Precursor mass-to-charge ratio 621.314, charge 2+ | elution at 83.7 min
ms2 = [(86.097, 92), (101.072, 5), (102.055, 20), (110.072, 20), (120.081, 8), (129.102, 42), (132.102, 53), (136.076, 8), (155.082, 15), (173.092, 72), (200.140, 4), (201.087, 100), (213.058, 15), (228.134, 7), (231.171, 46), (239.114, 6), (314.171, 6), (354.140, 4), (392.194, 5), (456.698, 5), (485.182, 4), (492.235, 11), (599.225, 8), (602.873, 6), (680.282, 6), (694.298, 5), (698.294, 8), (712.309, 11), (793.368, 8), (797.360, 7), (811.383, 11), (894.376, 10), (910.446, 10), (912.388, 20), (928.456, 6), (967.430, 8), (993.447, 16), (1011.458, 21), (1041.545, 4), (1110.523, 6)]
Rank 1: AELNMDHTVVL
Chance of being right: 98%
Formula: C53H88N14O18S
Explained intensity: 74%
Backbone bonds with an ion: 5 of 10
Source protein: Vacuolar-sorting protein SNF8 (SNF8, Q96H20)
Position in protein: 174-184
Organism: Homo sapiens
Precursor neutral mass: 1240.613 Da
Stretches of unproven order: A1-E2, N4-T8
Fragment assignments: 86.097 is immonium L/I, 102.055 is immonium E, 110.072 is immonium H, 132.102 is y1, 173.092 is a2, 200.140 is LN-28 internal, 201.087 is b2, 228.134 is LN internal, 231.171 is y2, 239.114 is HT internal, 314.171 is b3, 354.140 is DHT internal, 456.698 is b8^2, 485.182 is MDHT internal, 894.376 is b8-18, 910.446 is y8-18, 912.388 is b8, 928.456 is y8, 993.447 is b9-18, 1011.458 is b9, 1041.545 is y9, 1110.523 is b10

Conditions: Sample from Homo sapiens. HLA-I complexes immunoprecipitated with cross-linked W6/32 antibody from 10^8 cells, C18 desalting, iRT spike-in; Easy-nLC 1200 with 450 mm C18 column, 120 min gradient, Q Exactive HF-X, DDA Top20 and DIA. Recorded for this sample: strain: HAP1; material: cultured cells; extract: HLA class I immunopeptides (W6/32 immunoprecipitation). No protease was used to prepare these peptides. Frag. method: HCD.